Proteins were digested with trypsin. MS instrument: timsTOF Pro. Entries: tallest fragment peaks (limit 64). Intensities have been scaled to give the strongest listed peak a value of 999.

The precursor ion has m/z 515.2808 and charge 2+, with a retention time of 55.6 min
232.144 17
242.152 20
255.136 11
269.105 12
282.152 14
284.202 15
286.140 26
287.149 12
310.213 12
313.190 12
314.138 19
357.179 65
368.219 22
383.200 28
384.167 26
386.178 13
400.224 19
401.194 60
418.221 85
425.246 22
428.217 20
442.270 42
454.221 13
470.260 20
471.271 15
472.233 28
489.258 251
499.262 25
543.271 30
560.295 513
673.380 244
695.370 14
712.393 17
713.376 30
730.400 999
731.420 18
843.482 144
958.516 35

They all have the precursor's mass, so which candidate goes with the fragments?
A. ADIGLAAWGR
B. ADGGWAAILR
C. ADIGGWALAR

The answer is A.

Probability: 99%
Explained peaks: 232.144: y2, 418.221: y3, 489.258: y4, 560.295: y5, 673.380: y6, 730.400: y7, 843.482: y8, 958.516: y9, 357.179: b4, 470.260: b5, 401.194: y3-NH3, 472.233: y4-NH3, 543.271: y5-NH3, 713.376: y7-NH3, 442.270: a5, 242.152: internal GLA, 286.140: internal DIG, 313.190: internal GLAA